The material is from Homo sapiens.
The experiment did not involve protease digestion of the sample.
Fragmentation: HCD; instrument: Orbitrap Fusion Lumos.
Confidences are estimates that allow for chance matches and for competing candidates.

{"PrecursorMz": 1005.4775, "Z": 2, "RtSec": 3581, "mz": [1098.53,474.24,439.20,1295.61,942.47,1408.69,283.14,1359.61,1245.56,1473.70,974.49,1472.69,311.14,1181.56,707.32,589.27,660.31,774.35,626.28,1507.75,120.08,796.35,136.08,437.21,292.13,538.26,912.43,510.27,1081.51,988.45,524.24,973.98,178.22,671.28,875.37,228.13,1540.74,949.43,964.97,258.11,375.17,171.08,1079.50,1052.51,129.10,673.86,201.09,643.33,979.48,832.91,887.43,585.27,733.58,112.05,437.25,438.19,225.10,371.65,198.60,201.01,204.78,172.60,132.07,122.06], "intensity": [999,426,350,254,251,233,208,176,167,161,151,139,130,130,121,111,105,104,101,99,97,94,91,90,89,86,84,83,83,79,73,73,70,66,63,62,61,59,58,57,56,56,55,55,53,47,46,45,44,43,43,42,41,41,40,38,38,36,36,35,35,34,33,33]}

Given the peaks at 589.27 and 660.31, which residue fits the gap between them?
For a gap of 71.04, the match is alanine (A), with residue mass 71.04.

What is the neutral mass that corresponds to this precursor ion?
Evaluating 2 × (m/z − 1.00728) gives 2008.940 Da.

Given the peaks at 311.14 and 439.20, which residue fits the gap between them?
The gap equals 128.06 and corresponds to glutamine (Q), which has a residue mass of 128.06.

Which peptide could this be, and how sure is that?
FYQVLNM[Oxidation]PNLNADQRNG - 0.99

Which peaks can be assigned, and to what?
120.08 [immonium F]; 136.08 [immonium Y]; 228.13 [internal-QV]; 283.14 [a2]; 292.13 [internal-YQ]; 311.14 [b2]; 375.17 [internal-LNM[Oxidation]]; 439.20 [b3]; 474.24 [y4]; 510.27 [a4]; 538.26 [b4]; 589.27 [y5]; 660.31 [y6]; 774.35 [y7]; 887.43 [y8]; 912.43 [b7]; 1081.51 [y10-NH3]; 1098.53 [y10]; 1181.56 [y11-CH4SO]; 1245.56 [y11]; 1295.61 [y12-CH4SO]; 1359.61 [y12]; 1408.69 [y13-CH4SO]; 1472.69 [y13]; 1473.70 [y13 13C]; 1507.75 [y14-CH4SO]

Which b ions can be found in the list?
b2, b3, b4 and b7.